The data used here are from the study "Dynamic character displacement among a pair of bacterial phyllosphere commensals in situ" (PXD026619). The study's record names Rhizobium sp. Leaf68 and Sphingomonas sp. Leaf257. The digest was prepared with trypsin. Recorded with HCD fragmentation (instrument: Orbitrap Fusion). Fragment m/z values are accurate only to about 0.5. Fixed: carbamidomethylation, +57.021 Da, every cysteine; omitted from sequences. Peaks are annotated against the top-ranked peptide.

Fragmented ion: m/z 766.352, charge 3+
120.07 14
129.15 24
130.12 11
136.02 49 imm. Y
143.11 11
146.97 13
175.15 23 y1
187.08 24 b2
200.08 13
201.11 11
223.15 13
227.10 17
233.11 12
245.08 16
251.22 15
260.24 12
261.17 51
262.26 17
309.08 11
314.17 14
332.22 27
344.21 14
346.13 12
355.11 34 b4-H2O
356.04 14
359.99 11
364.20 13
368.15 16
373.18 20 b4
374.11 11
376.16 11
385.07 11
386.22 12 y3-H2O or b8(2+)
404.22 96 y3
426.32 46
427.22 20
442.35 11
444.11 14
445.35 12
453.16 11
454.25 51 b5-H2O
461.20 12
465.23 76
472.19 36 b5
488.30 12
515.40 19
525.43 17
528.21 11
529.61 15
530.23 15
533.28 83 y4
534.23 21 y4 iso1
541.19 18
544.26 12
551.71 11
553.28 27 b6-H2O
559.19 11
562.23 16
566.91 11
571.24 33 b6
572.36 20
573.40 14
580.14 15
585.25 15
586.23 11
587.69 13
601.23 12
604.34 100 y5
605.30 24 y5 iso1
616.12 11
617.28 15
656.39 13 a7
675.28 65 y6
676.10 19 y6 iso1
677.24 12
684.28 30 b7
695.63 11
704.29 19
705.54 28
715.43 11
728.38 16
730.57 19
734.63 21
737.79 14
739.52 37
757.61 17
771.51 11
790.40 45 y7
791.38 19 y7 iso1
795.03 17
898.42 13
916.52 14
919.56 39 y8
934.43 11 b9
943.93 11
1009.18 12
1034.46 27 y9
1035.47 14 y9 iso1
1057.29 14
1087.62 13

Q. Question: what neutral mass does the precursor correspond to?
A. 2296.034 Da; that is (m/z − 1.00728) times 3.

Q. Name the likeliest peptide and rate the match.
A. EGADVVISYLSEDEDAAETQR
Estimated confidence: very high, 99%

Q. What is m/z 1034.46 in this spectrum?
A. It is y9 at m/z 1034.46: the last 9 residues (DEDAAETQR), charge 1+.